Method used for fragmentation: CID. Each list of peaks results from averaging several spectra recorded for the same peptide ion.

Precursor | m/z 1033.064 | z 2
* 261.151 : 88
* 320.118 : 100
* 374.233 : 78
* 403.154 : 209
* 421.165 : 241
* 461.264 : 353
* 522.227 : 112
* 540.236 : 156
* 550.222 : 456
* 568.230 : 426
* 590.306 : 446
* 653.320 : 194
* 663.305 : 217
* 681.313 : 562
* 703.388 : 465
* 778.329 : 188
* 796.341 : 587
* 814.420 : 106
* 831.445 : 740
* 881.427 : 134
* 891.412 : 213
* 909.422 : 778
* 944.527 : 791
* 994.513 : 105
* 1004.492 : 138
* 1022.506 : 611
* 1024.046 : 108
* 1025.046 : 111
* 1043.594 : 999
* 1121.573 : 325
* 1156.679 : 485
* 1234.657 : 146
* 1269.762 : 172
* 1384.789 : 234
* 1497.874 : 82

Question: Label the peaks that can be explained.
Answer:
- y2, 261.15
- y3, 374.23
- y4, 461.26
- y5, 590.31
- y6, 703.39
- y7, 831.45
- y8, 944.53
- y9, 1043.59
- y10, 1156.68
- y11, 1269.76
- y12, 1384.79
- y13, 1497.87
- b3, 320.12
- b4, 421.17
- b5, 568.23
- b6, 681.31
- b7, 796.34
- b8, 909.42
- b9, 1022.51
- b10, 1121.57
- b11, 1234.66
- y7-NH3, 814.42
- b4-H2O, 403.15
- b5-H2O, 550.22
- b6-H2O, 663.31
- b7-H2O, 778.33
- b8-H2O, 891.41
- b9-H2O, 1004.49
- a5, 540.24
- a6, 653.32
- a8, 881.43
- a9, 994.51
- precursor-H2O++, 1024.05

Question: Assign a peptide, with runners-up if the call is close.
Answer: N[+0.9840]GFTFLDLIVIQIESLNK, 99%

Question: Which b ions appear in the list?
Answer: b3, b4, b5, b6, b7, b8, b9, b10 and b11.

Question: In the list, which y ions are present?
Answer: y2, y3, y4, y5, y6, y7, y8, y9, y10, y11, y12 and y13.